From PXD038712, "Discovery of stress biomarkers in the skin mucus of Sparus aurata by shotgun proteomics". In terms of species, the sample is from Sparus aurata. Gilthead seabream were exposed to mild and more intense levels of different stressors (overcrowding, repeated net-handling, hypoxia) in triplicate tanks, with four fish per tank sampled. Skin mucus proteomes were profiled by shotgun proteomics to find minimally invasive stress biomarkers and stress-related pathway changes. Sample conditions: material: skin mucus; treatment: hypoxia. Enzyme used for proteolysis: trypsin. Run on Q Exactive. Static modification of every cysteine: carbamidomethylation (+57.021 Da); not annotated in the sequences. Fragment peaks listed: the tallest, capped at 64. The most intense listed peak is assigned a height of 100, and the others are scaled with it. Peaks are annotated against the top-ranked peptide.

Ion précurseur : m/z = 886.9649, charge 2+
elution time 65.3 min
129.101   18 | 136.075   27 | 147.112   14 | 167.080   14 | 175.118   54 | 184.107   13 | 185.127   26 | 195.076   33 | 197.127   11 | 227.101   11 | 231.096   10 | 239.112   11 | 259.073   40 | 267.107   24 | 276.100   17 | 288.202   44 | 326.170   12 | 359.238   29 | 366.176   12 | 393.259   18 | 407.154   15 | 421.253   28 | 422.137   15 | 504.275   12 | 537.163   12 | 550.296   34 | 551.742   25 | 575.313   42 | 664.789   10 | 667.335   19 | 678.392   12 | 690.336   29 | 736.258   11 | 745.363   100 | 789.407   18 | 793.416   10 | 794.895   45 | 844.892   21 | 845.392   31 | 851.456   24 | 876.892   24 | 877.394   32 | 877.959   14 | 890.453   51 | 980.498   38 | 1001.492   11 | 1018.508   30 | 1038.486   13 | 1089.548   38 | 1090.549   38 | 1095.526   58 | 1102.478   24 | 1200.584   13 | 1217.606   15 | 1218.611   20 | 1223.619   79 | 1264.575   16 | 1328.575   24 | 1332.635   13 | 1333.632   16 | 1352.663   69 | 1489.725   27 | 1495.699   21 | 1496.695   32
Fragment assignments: y1 +R (175.118), y2 +I (288.202), y4 +SE (504.275), y5 +Y (667.335), y7 +AI (851.456), y8 +E (980.498), y9 +D (1095.526), y10 +K (1223.619), y11 +E (1352.663), y12 +H (1489.725), y12 2+ (745.363), y13 2+ +V (794.895), b2 +AL (185.127), b4 +VH (421.253), b5 +E (550.296), b6 +K (678.392), b7 +D (793.416), b10-NH3 (1089.548), a4 (393.259), precursor-H2O 2+ (877.959), internal-HE-CO (239.112), internal-HE (267.107), internal-VHE (366.176), immonium Y (136.075), b10-NH3 iso1 (1090.549)
Call: ALVHEKDEAIYSEIR
Conf.: confident
Mods: none
Molecular formula: C78H125N21O26
Theoretical neutral mass: 1771.9105 Da
Mass error: +2.7 ppm
Intensity explained: 51%
Cleavages seen: 11 of 14
From protein: Proteasome activator subunit 2 (PSME2, A0A671YD76)
Species: Sparus aurata
Precursor neutral mass: 1771.915 Da
Probably co-isolated: QM(ox)YDQAQTVDTDALR, 2+, precursor 885.90. Ions: b2 (276.100), y3 (359.238), y5 (575.313), y6 (690.336), y7 (789.407), y8 (890.453), y9 (1018.508), y11 (1217.606), y12 (1332.635), y13 (1495.699)